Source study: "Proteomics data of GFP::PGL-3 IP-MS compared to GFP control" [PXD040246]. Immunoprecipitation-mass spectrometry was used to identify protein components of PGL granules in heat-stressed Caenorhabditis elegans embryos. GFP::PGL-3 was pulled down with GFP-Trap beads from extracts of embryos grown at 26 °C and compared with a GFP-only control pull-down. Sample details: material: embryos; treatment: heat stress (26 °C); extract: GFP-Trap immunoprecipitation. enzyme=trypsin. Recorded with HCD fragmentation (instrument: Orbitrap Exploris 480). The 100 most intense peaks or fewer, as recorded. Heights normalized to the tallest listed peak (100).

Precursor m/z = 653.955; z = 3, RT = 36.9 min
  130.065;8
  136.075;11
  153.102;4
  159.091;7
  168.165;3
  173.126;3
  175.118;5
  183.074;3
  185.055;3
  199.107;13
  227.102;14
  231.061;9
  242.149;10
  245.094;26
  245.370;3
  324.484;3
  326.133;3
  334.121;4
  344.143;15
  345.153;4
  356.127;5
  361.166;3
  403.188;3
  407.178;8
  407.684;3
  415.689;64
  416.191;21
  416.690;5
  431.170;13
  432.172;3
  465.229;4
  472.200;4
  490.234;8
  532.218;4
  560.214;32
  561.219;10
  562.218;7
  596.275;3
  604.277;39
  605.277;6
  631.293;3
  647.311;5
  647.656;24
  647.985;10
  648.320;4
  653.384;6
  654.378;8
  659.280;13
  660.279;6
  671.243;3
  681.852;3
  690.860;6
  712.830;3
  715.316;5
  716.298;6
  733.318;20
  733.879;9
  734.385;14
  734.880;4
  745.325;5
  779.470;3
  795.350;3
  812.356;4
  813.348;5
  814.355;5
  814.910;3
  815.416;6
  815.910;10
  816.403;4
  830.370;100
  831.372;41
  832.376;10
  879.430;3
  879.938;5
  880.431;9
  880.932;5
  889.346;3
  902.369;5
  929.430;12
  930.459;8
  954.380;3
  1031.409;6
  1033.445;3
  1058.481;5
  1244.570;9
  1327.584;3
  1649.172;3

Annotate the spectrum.
175.118 -> y1; 490.234 -> y5; 604.277 -> y6; 733.318 -> y7; 830.370 -> y8; 415.689 -> y8++; 929.430 -> y9; 465.229 -> y9++; 1058.481 -> y10; 1244.570 -> y11; 231.061 -> b2; 344.143 -> b3; 472.200 -> b4; 716.298 -> b6; 902.369 -> b7; 1031.409 -> b8; 715.316 -> y7-H2O; 812.356 -> y8-H2O; 813.348 -> y8-NH3; 407.178 -> y8-NH3++; 326.133 -> b3-H2O; 199.107 -> int PE-CO; 227.102 -> int PE; 242.149 -> int IQ; 245.094 -> int PM[+15.9949]; 334.121 -> int M[+15.9949]W; 431.170 -> int PM[+15.9949]W; 560.214 -> int PM[+15.9949]WE; 659.280 -> int PM[+15.9949]WEV; 159.091 -> immonium W; 416.191 -> y8++ M+1; 416.690 -> y8++ M+2; 432.172 -> int PM[+15.9949]W M+1; 561.219 -> int PM[+15.9949]WE M+1; 562.218 -> int PM[+15.9949]WE M+2; 605.277 -> y6 M+1; 660.279 -> int PM[+15.9949]WEV M+1; 814.355 -> y8-NH3 M+1; 831.372 -> y8 M+1; 832.376 -> y8 M+2

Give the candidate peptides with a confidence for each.
DDIQPM[+15.9949]WEVPENSNGGR 99%

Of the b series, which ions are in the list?
b2, b3, b4, b6, b7 and b8.

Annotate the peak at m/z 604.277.
The peak at m/z 604.277 comes from y6, that is, the last 6 residues (NSNGGR), charge 1+.

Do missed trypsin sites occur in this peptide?
None were missed.

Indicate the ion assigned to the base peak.
mz=830.370; ion=y8; description=the last 8 residues (PENSNGGR), charge 1+